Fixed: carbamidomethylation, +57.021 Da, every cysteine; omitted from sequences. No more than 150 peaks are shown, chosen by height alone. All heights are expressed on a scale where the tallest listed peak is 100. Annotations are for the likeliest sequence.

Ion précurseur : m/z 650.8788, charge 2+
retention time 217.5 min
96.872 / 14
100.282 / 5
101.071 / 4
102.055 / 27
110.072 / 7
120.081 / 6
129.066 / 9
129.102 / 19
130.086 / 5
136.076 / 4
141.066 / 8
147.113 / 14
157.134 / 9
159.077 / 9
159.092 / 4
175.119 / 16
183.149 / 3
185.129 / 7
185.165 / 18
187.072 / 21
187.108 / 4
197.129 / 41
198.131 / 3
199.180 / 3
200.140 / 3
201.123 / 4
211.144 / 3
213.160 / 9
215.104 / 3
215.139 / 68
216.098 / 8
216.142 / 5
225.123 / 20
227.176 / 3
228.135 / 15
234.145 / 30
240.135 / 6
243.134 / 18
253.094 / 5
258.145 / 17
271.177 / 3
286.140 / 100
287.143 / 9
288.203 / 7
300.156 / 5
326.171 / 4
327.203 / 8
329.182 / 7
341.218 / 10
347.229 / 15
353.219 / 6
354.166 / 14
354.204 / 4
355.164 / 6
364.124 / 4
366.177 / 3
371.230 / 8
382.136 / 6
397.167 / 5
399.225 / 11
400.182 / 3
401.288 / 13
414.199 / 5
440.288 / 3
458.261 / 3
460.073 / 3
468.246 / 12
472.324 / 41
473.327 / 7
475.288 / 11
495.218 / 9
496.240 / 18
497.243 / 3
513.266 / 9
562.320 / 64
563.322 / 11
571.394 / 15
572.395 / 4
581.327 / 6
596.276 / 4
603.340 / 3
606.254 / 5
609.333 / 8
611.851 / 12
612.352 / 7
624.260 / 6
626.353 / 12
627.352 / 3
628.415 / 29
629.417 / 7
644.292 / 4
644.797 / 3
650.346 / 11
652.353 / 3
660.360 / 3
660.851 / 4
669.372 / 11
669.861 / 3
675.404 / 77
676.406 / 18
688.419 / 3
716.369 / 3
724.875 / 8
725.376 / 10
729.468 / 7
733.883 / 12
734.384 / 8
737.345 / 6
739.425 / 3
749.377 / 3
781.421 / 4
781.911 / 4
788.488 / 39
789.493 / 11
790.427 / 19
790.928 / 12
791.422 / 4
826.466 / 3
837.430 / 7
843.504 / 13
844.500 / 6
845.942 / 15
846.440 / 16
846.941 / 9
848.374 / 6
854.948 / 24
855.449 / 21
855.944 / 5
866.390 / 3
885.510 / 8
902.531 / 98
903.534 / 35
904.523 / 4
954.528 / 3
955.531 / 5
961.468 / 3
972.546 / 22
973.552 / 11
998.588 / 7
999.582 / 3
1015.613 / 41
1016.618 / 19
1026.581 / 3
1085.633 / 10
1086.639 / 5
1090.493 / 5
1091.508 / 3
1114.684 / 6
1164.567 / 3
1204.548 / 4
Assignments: y1 147.11 | y2 234.15 | y3 347.23 | y4 475.29 | y5 562.32 | y6 675.40 | y7 788.49 | y8 902.53 | y9 1015.61 | y10 1114.68 | b2 187.07 | b3 286.14 | b4 399.23 | b5 513.27 | b6 626.35 | b8 826.47 | b9 954.53 | y1-H2O 129.10 | y1-NH3 130.09 | y4-NH3 458.26 | y8-NH3 885.51 | y9-NH3 998.59 | b5-NH3 496.24 | a2 159.08 | a3 258.15 | a4 371.23 | int. VL-CO 185.17 | int. DV-CO 187.11 | int. LL-CO 199.18 | int. LN-CO 200.14 | int. LS 201.12 | int. VL 213.16 | int. DV 215.10 | int. SQ 216.10 | int. LL 227.18 | int. LN 228.14 | int. VLN 327.20 | int. LSQ 329.18 | int. LNL 341.22 | int. VLNL 440.29 | imm Q 101.07 | b3+i 287.14 | b5-NH3+i 497.24 | y5+i 563.32 | b6+i 627.35 | y6+i 676.41 | y7+i 789.49 | y8+i 903.53 | y9+i 1016.62
Best hit: ADVLNLLSQLSK
Match confidence: 0.99
Mods: none
Formula: C57H101N15O19
Monoisotopic mass: 1299.7398 Da
Precursor error: +2.5 ppm
Matched intensity: 49%
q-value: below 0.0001
Measured neutral mass: 1299.743 Da
Order not fixed by the main ion series: A1-D2
Likely co-fragmented peptide: EIELEDHIENTGVALIR, charge 3, m/z 651.01; its peaks: y1 175.12 | b2 243.13 | y2 288.20 | y3 401.29 | y4 472.32 | y5 571.39 | y6 628.42 | y8 843.50 | b7 866.39 | y9 972.55 | y10 1085.63

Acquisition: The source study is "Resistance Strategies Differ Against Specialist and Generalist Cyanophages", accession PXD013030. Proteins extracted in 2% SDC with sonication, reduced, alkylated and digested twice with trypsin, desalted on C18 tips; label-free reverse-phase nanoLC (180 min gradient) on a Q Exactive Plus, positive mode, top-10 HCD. Sample conditions: organism: Synechococcus; treatment: cyanophage infection. Enzyme used for proteolysis: trypsin. The peptide ions were fragmented by HCD.